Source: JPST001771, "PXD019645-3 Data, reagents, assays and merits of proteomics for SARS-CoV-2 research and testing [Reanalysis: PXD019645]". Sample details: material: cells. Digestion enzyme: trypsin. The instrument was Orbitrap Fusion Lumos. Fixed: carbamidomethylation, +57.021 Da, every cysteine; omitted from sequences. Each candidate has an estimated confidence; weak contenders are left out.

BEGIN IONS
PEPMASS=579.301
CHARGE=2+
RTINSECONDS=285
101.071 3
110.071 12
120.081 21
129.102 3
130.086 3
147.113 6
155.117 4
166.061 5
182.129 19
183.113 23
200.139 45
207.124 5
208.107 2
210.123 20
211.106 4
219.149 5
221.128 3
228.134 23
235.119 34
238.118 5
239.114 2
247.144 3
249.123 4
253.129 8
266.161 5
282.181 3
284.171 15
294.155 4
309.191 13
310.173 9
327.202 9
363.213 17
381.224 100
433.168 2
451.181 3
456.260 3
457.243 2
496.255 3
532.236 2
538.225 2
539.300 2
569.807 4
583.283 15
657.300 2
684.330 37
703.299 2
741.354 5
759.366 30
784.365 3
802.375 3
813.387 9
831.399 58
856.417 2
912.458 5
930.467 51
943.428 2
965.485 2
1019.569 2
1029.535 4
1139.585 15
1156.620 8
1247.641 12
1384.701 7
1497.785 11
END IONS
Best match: QVVFTSDPHK - confident
Modifications: none
Matched intensity: 78%
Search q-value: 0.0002
Order not fixed by the main ion series: none
Ions assigned:
147.113 y1+
284.171 y2+
381.224 y3+
496.255 y4+
583.283 y5+
684.330 y6+
831.399 y7+
930.467 y8+
1029.535 y9+
228.134 b2+
327.202 b3+
129.102 y1-H2O+
130.086 y1-NH3+
266.161 y2-H2O+
363.213 y3-H2O+
813.387 y7-H2O+
912.458 y8-H2O+
210.123 b2-H2O+
211.106 b2-NH3+
309.191 b3-H2O+
310.173 b3-NH3+
456.260 b4-H2O+
457.243 b4-NH3+
759.366 b7-H2O+
856.417 b8-H2O+
101.071 a1+
200.139 a2+
207.124 PH-CO internal
219.149 VF-CO internal
221.128 FT-CO internal
235.119 PH internal
247.144 VF internal
249.123 FT internal
451.181 FTSD internal
110.071 imm H
120.081 imm F